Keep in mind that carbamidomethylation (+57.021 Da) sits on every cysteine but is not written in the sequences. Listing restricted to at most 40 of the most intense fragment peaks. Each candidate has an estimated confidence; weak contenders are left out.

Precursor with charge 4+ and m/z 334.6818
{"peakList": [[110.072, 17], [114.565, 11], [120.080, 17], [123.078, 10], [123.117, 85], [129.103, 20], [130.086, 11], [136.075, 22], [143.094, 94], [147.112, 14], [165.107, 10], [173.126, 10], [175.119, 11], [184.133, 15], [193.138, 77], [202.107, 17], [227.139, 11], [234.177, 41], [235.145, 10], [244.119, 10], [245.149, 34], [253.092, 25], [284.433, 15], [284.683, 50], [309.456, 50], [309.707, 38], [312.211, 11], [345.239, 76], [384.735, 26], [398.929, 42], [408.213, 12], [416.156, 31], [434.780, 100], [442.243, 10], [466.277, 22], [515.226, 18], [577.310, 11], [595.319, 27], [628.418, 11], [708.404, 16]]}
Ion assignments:
- 147.112: y1 +K
- 466.277: y3 +YR
- 595.319: y4 +E
- 708.404: y5 +L
- 408.213: y9^3
- 129.103: y1-18
- 130.086: y1-17
- 577.310: y4-18
- 110.072: immonium H
- 136.075: immonium Y
Candidate peptides:
  IDHYVLEYRK 0.90
PTMs: none
Formula: C62H94N16O17
Precursor error: -0.1 ppm
Intensity explained: 15%
Bonds covered: 5 of 9
Protein's organism: Mus musculus
Neutral mass: 1334.698 Da

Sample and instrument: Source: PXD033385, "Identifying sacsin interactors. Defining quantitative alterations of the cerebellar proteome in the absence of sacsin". Organisms in this study: Homo sapiens and Mus musculus. Experimental condition: strain: C57BL/6; material: cerebellum; genotype: Sacs knockout; extract: whole tissue lysate (8 M urea); method: Orbitrap Exploris 480. The digesting enzyme was trypsin. Fragmentation mode: HCD.